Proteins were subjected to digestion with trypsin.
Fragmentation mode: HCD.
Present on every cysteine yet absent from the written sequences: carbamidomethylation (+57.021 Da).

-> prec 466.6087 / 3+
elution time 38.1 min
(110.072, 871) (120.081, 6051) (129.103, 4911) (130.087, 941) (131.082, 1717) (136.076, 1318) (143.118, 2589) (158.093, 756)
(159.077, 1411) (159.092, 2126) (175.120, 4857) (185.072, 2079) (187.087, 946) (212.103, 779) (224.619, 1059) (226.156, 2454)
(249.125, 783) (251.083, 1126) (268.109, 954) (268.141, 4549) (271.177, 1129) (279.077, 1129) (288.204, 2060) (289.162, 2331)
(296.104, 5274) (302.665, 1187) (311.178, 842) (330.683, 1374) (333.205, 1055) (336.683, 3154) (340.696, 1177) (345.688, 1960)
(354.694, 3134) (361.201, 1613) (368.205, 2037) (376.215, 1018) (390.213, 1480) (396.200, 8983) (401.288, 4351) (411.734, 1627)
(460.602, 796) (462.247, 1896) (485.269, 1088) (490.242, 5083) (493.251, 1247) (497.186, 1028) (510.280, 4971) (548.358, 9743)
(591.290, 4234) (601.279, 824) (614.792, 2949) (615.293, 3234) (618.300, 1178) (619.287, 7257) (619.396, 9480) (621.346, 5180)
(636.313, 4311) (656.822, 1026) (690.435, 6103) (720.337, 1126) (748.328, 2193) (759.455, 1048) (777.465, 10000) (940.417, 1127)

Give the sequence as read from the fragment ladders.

Taking the precursor at m/z 466.6087 with its charge of 3+, we get a neutral mass of 1396.804 Da.

y ions, from the C-terminus, starting at water plus a proton (19.018):
y1 175.120: +156.102 = R
y2 288.204: +113.084 = L/I
y3 401.288: +113.084 = L/I
y4 548.358: +147.070 = F
y5 619.396: +71.038 = A
y6 690.435: +71.039 = A
y7 777.465: +87.030 = S
Last y -> MH+ (whole peptide): 620.35 = a gap (residues unknown)

b series, read from the N-terminus, starting from a proton (1.007):
b(n) 268.141: +267.134 = a gap (residues unknown)
b(n) 396.200: +128.059 = Q
b(n) 493.251: +97.051 = P
b(n) 621.346: +128.095 = K

Combined: [267.134]QPKSAAFLLR. These steps give only the mass of each gap. Read L as L or I.

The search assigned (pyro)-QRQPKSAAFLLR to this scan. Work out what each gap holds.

- (pyro)-QR: calculated 267.133, observed 267.134
Total: 1396.794 Da calculated, 1396.804 Da from the precursor.

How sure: 99%
Matched peaks:
mz,ion
120.081,Imm-F
131.082,internal SA-CO
158.093,y1-NH3+
159.077,internal SA
175.120,y1+
226.156,internal PK
268.141,b2+
271.177,y2-NH3+
288.204,y2+
302.665,b5-NH3++
311.178,b5++
345.688,b6-H2O++
354.694,b6++
368.205,a3+
390.213,b7++
396.200,b3+
401.288,y3+
460.602,parent-H2O+++
493.251,b4+
548.358,y4+
619.396,y5+
621.346,b5+
690.435,y6+
759.455,y7-H2O+
777.465,y7+